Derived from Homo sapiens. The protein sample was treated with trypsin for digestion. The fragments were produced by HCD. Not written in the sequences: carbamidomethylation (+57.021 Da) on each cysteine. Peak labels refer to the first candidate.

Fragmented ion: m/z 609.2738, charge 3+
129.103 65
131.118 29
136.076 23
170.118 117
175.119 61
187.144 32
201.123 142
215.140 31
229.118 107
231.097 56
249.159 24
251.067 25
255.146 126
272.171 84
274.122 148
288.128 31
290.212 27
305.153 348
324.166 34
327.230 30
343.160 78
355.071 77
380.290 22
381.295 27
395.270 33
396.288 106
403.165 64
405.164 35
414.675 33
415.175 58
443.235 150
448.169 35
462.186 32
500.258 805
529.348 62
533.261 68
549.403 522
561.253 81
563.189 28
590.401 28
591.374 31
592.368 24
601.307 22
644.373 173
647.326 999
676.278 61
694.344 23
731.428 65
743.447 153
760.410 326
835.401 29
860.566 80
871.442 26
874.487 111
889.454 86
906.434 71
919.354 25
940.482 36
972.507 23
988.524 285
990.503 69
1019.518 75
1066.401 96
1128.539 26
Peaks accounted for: 175.12 is y1, 272.17 is y2, 443.24 is y4, 500.26 is y5, 647.33 is y6, 324.17 is y6 2+, 760.41 is y7, 889.45 is y8, 990.50 is y9, 274.12 is b2, 405.16 is b3, 462.19 is b4, 561.25 is b5, 676.28 is b6, 1066.40 is b9, 255.15 is y2-NH3, 871.44 is y8-H2O, 919.35 is b8-H2O, 533.26 is a5, 231.10 is TE internal, 403.17 is MGVD internal, 448.17 is CMGV internal
Candidates, best first:
  LCMGVDCTEIFGGNPR (99%)
PTMs: only the fixed ones; Monoisotopic mass: 1824.7957 Da; Error: +2.1 ppm; Intensity explained: 51%; Stretches of unproven order: L1-C2, G13-N14